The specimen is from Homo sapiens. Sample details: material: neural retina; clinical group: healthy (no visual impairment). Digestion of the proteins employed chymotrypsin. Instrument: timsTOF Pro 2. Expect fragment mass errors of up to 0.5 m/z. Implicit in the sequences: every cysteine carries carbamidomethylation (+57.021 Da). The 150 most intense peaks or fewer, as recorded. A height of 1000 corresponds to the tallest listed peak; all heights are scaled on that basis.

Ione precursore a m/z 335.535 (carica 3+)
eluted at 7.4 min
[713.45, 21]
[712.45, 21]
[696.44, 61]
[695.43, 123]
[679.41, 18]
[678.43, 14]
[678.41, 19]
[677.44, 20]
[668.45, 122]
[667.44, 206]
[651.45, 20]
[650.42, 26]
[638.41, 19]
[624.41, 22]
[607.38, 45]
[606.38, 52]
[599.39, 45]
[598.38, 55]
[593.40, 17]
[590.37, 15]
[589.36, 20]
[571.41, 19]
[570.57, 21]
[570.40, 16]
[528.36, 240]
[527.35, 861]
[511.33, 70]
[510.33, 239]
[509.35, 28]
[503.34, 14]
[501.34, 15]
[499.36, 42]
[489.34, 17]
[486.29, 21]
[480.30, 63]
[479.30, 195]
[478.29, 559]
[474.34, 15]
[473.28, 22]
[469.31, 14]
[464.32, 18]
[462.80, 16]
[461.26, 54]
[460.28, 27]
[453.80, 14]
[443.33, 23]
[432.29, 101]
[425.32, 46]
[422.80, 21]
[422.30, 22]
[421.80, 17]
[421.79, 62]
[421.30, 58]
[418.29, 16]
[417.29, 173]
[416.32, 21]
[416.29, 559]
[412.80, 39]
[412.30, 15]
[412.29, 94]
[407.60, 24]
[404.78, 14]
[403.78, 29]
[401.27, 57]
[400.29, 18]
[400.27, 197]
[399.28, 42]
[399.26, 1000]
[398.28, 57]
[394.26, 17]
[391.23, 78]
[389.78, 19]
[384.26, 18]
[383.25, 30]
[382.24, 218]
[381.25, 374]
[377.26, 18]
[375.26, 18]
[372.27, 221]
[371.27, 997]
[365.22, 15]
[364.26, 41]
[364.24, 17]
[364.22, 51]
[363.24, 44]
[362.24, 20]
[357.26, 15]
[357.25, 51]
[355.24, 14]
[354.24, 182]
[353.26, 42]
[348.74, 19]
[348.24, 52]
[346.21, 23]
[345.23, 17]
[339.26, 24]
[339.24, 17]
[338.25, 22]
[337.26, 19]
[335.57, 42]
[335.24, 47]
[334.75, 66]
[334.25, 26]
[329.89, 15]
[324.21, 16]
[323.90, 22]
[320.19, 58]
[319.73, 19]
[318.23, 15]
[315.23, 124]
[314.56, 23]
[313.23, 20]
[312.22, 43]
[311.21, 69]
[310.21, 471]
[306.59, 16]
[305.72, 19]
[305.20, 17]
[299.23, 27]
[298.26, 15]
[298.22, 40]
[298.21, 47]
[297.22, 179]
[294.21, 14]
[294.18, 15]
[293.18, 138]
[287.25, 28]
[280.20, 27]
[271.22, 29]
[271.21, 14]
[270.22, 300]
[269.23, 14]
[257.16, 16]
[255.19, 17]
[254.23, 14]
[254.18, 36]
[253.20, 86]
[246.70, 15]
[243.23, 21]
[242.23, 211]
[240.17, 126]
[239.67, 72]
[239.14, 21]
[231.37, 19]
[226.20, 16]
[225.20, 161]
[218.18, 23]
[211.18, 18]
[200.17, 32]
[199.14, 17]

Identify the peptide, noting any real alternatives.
{"RLEKPAKY": "99%"}

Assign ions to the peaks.
ion	m/z
y2	310.21
y3	381.25
y4	478.29
b2	270.22
b3	399.26
b4	527.35
b5	624.41
b6	695.43
b7++	412.29
y2-NH3	293.18
b2-NH3	253.20
b4-NH3	510.33
a2	242.23
a3	371.27
y4 M+1	479.30
b4-NH3 M+1	511.33
b4 M+1	528.36
b6 M+1	696.44

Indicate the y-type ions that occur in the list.
y2, y3 and y4.

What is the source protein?
Glyceraldehyde-3-phosphate dehydrogenase (GAPDH, P04406), residues 248 to 255.